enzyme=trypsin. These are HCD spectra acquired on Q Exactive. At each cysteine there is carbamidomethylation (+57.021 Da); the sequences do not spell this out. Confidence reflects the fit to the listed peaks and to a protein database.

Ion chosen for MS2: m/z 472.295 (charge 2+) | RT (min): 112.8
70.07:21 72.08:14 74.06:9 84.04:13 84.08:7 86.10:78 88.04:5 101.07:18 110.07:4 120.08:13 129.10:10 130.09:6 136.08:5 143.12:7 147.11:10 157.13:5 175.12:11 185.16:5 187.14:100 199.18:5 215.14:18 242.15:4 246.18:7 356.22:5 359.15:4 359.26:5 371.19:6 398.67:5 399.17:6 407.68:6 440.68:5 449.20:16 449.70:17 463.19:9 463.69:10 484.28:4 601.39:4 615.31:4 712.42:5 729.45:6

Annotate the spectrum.
immonium V	72.08
a1+	74.06
immonium E-H2O	84.04
immonium K-NH3	84.08
immonium L/I	86.10
immonium Q	101.07
y1-H2O+	129.10
y1-NH3+	130.09
y1+	147.11
a2+	187.14
b2+	215.14
int LQ	242.15
y2+	246.18
y6-H2O++	356.22
y3+	359.26
int LQE	371.19
int LQEL	484.28
y5+	601.39
y6-NH3+	712.42
y6+	729.45

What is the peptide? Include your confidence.
TLQELLVK
ID confidence: 99%
Other candidates: none

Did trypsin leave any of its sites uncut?
No.

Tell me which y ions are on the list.
y1, y2, y3, y5 and y6.

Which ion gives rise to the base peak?
m/z 187.14, ion a2+, the first 2 residues (TL), charge 1+, minus CO.